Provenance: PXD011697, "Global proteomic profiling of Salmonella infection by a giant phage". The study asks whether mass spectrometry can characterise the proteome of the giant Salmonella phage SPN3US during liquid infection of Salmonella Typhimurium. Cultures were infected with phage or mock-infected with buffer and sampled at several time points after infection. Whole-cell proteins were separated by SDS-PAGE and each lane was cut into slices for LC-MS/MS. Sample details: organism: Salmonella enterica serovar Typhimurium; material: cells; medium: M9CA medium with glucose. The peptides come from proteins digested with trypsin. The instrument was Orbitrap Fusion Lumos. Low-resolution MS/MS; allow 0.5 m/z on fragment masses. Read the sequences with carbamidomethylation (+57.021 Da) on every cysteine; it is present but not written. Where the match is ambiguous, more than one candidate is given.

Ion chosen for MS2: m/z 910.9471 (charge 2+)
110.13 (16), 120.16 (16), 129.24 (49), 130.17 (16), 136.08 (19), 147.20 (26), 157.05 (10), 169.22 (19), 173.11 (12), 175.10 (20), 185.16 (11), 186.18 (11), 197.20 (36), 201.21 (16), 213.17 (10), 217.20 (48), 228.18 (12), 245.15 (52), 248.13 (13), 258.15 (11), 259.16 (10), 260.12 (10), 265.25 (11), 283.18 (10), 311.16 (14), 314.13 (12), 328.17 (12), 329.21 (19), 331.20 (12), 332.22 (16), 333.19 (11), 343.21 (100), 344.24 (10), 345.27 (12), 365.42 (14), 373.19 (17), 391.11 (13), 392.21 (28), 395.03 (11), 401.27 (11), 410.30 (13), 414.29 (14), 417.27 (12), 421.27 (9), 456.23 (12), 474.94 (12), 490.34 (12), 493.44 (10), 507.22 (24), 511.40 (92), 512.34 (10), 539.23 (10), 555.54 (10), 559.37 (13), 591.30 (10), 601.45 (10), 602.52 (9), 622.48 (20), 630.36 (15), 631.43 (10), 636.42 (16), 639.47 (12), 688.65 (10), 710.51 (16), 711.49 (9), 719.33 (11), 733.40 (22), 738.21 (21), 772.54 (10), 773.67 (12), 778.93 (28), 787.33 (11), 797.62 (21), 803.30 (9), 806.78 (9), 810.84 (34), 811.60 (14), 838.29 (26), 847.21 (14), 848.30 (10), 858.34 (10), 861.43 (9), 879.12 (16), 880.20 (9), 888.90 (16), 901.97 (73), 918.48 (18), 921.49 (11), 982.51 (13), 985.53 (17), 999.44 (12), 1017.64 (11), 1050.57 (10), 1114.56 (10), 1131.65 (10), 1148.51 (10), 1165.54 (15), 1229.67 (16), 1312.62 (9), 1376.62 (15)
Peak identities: 147.20 [y1+] | 343.21 [y3+] | 414.29 [y4+] | 511.40 [y5+] | 639.47 [y6+] | 710.51 [y7+] | 838.29 [y8+] | 985.53 [y9+] | 1114.56 [y10+] | 1229.67 [y11+] | 1376.62 [y12+] | 810.84 [y14++] | 201.21 [b2+] | 129.24 [y1-H2O+] | 228.18 [y2-H2O+] | 1165.54 [b10-NH3+] | 173.11 [a2+] | 417.27 [a4+] | 493.44 [y9++ or y5-H2O+] | 901.97 [prec-H2O++] | 120.16 [imm. F] | 512.34 [y5+ iso1] | 711.49 [y7+ iso1]
Likeliest peptide: LSPFFDEM[Oxidation]QAQPAPVK (almost certain)
Modified residues: oxidation on M8
Molecular formula: C83H125N19O25S
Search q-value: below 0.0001
Observed mass: 1819.880 Da
Order not fixed by the main ion series: L1-S2, P3-F4, P14-V15